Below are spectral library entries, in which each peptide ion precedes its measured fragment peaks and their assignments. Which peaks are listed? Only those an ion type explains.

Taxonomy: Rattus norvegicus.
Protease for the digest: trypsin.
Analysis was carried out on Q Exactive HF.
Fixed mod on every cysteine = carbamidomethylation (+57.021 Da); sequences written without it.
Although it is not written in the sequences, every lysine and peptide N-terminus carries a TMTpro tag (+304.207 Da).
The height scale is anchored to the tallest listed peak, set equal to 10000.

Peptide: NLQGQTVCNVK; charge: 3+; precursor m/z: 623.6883
186.087,959 <QG internal>
275.081,1189 <CN internal>
305.214,1460 <cleaved tag>
419.257,4080 <b1>
451.320,10000 <y1>
504.347,754 <a2>
532.341,4841 <b2>
550.389,2849 <y2>
632.407,820 <a3>
647.404,729 <y3-NH3>
660.400,8706 <b3>
664.432,3347 <y3>
717.421,4763 <b4>
807.435,1754 <y4-NH3>
817.486,720 <a5>
824.462,5513 <y4>
845.481,3210 <b5>
923.530,884 <y5>
928.516,5806 <b6-H2O>
946.528,3979 <b6>
1027.586,910 <b7-H2O>
1045.596,910 <b7>
Assignment confidence: confident

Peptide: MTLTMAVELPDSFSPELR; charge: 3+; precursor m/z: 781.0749
120.081,1305 <imm(F)>
175.119,820 <y1>
213.087,2334 <PD internal>
288.203,922 <y2>
514.298,864 <y4>
537.303,922 <b2>
601.330,1124 <y5>
650.387,1720 <b3>
733.424,5441 <b4-H2O>
751.435,6663 <b4>
835.431,4128 <y7>
864.464,2682 <b5-H2O>
882.474,3167 <b5>
950.461,1496 <y8>
953.512,5797 <b6>
1047.511,10000 <y9>
1052.580,921 <b7>
1160.596,1135 <y10>
1181.624,1248 <b8>
1289.638,1164 <y11>
Assignment confidence: confident

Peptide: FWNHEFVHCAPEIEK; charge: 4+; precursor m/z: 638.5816
110.071,10000 <imm(H)>
199.108,1917 <PE-CO internal>
227.103,3391 <PE internal>
305.214,879 <cleaved tag>
451.320,5361 <y1>
452.282,1344 <b1>
562.352,1626 <y2-H2O>
580.363,7163 <y2>
693.447,4724 <y3>
752.406,3914 <b3>
804.479,1152 <y4-H2O>
822.490,1914 <y4>
861.466,2112 <a4>
889.464,2654 <b4>
919.542,4609 <y5>
990.511,1109 <a5>
1001.480,891 <b5-NH3>
1018.506,8081 <b5>
1137.581,1448 <a6>
1148.549,1036 <b6-NH3>
1165.575,9712 <b6>
1236.650,2102 <a7>
1247.617,992 <b7-NH3>
1264.644,9160 <b7>
1373.708,3164 <a8>
1384.680,867 <b8-NH3>
1401.703,6875 <b8>
1533.738,5078 <a9>
1544.706,975 <b9-NH3>
1561.733,4502 <b9>
1632.770,3325 <b10>
1858.866,1509 <b12>
Assignment confidence: confident

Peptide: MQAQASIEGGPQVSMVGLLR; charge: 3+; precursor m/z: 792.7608
175.119,1578 <y1>
200.103,1270 <QA internal>
226.119,2600 <PQ internal>
340.162,861 <GGPQ internal>
436.255,2937 <b1>
458.309,2161 <y4>
557.377,1356 <y5>
564.313,7827 <b2>
635.351,9170 <b3>
688.418,1650 <y6>
763.409,7681 <b4>
775.449,9561 <y7>
834.446,6206 <b5>
874.517,5220 <y8>
903.467,7568 <b6-H2O>
921.478,5210 <b6>
985.550,1179 <y9-NH3>
1002.578,2898 <y9>
1016.552,1492 <b7-H2O>
1034.563,1050 <b7>
1082.604,1094 <y10-NH3>
1099.630,7510 <y10>
1156.651,3440 <y11>
1163.605,1899 <b8>
1213.672,10000 <y12>
1220.627,1133 <b9>
1277.648,1677 <b10>
1324.702,1438 <y13-H2O>
1342.715,7129 <y13>
1455.800,1251 <y14>
1542.832,1036 <y15>
Assignment confidence: confident